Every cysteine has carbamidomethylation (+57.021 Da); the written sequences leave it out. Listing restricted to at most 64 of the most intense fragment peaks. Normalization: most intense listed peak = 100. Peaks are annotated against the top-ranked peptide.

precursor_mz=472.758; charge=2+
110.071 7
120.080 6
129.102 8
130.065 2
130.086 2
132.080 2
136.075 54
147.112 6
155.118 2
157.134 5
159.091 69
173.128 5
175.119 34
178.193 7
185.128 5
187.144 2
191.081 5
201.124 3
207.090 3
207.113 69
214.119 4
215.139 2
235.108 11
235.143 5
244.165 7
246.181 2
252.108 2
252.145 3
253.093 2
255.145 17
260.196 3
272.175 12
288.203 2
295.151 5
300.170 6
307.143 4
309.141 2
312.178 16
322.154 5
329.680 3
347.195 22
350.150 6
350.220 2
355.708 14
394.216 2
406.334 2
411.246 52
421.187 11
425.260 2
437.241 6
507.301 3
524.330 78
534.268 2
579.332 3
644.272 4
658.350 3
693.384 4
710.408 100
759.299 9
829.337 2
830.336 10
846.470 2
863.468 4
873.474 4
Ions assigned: y1+ at 175.12 | y2+ at 312.18 | y3+ at 411.25 | y4+ at 524.33 | y5+ at 710.41 | y5++ at 355.71 | y6+ at 873.47 | y6++ at 437.24 | b2+ at 235.11 | b3+ at 421.19 | b4+ at 534.27 | y2-NH3+ at 295.15 | y3-NH3+ at 394.22 | y4-NH3+ at 507.30 | y5-NH3+ at 693.38 | y5-NH3++ at 347.20 | a2+ at 207.11 | internal WL-CO at 272.18 | internal WL at 300.17 | internal YW-CO at 322.15 | internal YW at 350.15 | internal LVH at 350.22 | H immonium at 110.07 | Y immonium at 136.08 | W immonium at 159.09
ID: AYWLVHR
Probability: 99%
Other possibilities: none
Mods: none
Elemental formula: C46H65N13O9
Intensity explained: 78%
Bond coverage: 6 of 6
Taxon: Homo sapiens
Precursor neutral mass: 943.501 Da

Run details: The sample was taken from Homo sapiens. Sample details: material: retinal pigment epithelium, organelle-enriched fraction; clinical group: early AMD (Minnesota Grading System stage 2). Digested with trypsin. Recorded on Orbitrap Fusion Lumos.